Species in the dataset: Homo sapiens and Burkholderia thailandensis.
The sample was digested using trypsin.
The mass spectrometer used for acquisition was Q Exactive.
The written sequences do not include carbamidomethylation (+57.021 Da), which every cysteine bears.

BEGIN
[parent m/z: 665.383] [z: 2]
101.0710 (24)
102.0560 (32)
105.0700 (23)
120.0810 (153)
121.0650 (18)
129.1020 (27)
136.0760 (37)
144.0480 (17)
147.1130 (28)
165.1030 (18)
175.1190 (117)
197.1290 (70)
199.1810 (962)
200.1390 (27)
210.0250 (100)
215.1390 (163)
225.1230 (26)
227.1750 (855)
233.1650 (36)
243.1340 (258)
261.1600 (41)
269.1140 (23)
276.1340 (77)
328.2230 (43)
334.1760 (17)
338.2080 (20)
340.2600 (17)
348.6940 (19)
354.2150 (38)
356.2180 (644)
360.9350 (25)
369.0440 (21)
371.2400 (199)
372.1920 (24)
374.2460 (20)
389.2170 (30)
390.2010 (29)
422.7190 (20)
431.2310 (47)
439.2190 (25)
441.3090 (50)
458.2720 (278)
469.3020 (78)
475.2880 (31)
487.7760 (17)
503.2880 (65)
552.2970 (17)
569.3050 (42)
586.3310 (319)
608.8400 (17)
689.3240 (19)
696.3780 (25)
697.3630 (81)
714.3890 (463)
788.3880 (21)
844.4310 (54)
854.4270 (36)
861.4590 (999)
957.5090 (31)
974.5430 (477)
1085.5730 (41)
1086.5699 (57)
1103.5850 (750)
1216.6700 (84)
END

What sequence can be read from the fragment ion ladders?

Precursor record: m/z 665.383 | charge 2+ | neutral mass 1328.751 Da.

Reading from the C-terminal end, the y series starts at water plus a proton (19.018):
y1 175.1190: +156.1012 = R
y3 371.2400: +196.1210 = a gap, perhaps P + V
y4 458.2720: +87.0320 = S
y5 586.3310: +128.0590 = Q
y6 714.3890: +128.0580 = Q
y7 861.4590: +147.0700 = F
y8 974.5430: +113.0840 = L/I
y9 1103.5850: +129.0420 = E
y10 1216.6700: +113.0850 = L/I
From: last y ion; to: whole peptide (MH+); difference: 113.09 = L/I

b ions in order from the N-terminus, measured from a proton (1.007):
b2 227.1750: +226.1677 = tentatively L/I + L/I
b3 356.2180: +129.0430 = E
b4 469.3020: +113.0840 = L/I

Sequence with mass gaps: LLELFQQS[196.1210]R. L = Leu or Ile.

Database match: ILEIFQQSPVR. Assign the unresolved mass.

- PV: calculated 196.121, observed 196.1210
Whole peptide: calculated 1328.745 Da, measured 1328.751.

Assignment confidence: near certain
Peak identities:
175.1190: y_1+
371.2400: y_3+
458.2720: y_4+
586.3310: y_5+
714.3890: y_6+
861.4590: y_7+
431.2310: y_7++
974.5430: y_8+
487.7760: y_8++
1103.5850: y_9+
552.2970: y_9++
1216.6700: y_10+
608.8400: y_10++
227.1750: b_2+
356.2180: b_3+
469.3020: b_4+
354.2150: y_3-NH3+
569.3050: y_5-NH3+
696.3780: y_6-H2O+
697.3630: y_6-NH3+
348.6940: y_6-H2O++
844.4310: y_7-NH3+
422.7190: y_7-NH3++
957.5090: y_8-NH3+
1085.5730: y_9-H2O+
338.2080: b_3-H2O+
199.1810: a_2+
328.2230: a_3+
441.3090: a_4+
197.1290: internal-PV
215.1390: internal-LE-CO
225.1230: internal-LE-H2O
233.1650: internal-IF-CO
243.1340: internal-LE
261.1600: internal-IF
276.1340: internal-FQ
372.1920: internal-EIF-H2O
389.2170: internal-IFQ
390.2010: internal-EIF
503.2880: internal-LEIF
101.0710: immonium Q
102.0560: immonium E
120.0810: immonium F